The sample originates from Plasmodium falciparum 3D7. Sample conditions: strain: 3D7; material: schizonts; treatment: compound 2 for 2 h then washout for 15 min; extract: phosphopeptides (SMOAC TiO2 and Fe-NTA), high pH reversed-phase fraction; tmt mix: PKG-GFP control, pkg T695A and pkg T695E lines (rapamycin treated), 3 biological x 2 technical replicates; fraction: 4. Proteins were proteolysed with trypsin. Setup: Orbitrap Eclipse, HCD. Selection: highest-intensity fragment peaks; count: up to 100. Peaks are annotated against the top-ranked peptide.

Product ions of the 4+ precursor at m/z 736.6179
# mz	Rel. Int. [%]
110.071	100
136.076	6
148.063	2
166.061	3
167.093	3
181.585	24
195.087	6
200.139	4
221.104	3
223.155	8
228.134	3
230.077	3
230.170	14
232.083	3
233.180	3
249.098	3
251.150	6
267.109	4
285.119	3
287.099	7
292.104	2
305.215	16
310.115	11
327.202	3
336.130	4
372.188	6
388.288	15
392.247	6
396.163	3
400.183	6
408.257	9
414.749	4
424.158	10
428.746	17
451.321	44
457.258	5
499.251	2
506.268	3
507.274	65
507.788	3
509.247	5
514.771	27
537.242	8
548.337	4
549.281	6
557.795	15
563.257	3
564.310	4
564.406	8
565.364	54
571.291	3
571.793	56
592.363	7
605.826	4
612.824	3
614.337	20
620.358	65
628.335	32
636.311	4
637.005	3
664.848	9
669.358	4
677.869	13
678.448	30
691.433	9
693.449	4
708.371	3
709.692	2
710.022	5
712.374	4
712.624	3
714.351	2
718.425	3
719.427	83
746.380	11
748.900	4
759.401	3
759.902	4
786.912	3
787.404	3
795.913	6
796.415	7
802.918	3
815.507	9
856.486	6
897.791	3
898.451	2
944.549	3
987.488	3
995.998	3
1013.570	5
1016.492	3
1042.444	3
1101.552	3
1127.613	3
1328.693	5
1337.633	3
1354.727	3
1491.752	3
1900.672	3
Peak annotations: [(110.071, "imm. H"), (719.427, "b_4"), (507.274, "b_2"), (620.358, "b_3"), (571.793, "b_8++"), (565.364, "y_2"), (451.321, "y_1"), (628.335, "b_9++"), (678.448, "y_3"), (514.771, "b_7++"), (428.746, "b_5++"), (305.215, "whole tag"), (677.869, "b_10++"), (746.380, "y_10-H3PO4++"), (310.115, "int. HGD"), (424.158, "int. HGDN"), (815.507, "y_4"), (664.848, "y_9-H3PO4++"), (691.433, "a_4"), (408.257, "y_4++"), (223.155, "int. HL-CO"), (592.363, "a_3"), (796.415, "y_11-H3PO4++ M+1"), (287.099, "int. GDN"), (195.087, "int. HG"), (136.076, "imm. Y"), (856.486, "b_5"), (251.150, "int. HL"), (400.183, "int. GDNI"), (392.247, "b_1"), (795.913, "y_11-H3PO4++"), (1013.570, "y_6-H3PO4"), (457.258, "b_6++"), (1328.693, "y_9-H3PO4"), (759.902, "b_11++ M+1"), (548.337, "y_2-NH3"), (200.139, "int. NI-CO"), (669.358, "b_10-NH3++"), (564.310, "y_7-H3PO4++"), (267.109, "int. EH"), (249.098, "int. EH-H2O"), (230.077, "int. DN"), (1491.752, "y_10-H3PO4"), (944.549, "y_5"), (1354.727, "b_10"), (802.918, "b_12++"), (759.401, "b_11++"), (1127.613, "y_7-H3PO4"), (327.202, "int. NIV"), (167.093, "int. HG-CO"), (228.134, "int. NI")]
Ranking:
* (tmtpro)-SDIVHGDNIVYSNNS(ph)EHLNK(tmtpro): 0.99
Elemental formula: C111[13C]14H198N31[15N]4O44P | Precursor error: +0.1 ppm | Cleavages seen: 17 of 19 | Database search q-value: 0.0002 | Precursor neutral mass: 2942.442 Da | Residues whose order the peaks leave open: N13-S15